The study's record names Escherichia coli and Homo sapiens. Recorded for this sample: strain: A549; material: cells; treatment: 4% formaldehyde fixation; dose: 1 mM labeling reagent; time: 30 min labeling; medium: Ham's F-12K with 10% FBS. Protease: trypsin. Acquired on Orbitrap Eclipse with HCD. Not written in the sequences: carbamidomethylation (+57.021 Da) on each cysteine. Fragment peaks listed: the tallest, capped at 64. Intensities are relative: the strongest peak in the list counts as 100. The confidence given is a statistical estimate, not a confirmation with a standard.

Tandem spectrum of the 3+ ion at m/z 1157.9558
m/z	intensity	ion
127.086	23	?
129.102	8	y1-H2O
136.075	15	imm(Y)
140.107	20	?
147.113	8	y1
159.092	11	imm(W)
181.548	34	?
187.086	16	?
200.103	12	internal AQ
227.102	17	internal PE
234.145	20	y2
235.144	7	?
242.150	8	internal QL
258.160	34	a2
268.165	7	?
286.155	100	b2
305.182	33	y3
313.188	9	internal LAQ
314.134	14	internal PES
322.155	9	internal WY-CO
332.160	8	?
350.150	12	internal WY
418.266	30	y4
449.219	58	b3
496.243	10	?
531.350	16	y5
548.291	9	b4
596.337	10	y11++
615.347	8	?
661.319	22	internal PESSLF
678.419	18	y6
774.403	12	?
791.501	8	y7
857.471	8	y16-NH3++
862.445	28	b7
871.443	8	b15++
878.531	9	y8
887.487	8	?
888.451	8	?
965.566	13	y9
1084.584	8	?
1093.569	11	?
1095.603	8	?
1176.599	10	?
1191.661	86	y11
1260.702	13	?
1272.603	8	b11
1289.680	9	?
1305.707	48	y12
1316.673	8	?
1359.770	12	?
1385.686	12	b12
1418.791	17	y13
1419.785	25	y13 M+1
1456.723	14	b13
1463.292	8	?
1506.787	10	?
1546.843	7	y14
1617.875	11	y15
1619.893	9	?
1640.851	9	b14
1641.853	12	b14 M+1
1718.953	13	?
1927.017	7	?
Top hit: VWYVSNIDGTHIAK(prop)TLAQLNPESSLFIIASK, high, 90%
Modified residues: propionylation on K14
Molecular formula: C160H251N39O47
Theoretical neutral mass: 3470.8450 Da
Precursor error: +0.2 ppm
Matched intensity: 74%
Backbone bonds with an ion: 23 of 30
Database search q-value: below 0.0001
Protein match: Glucose-6-phosphate isomerase (GPI, P06744)
Residues: 181-211
Organism: Homo sapiens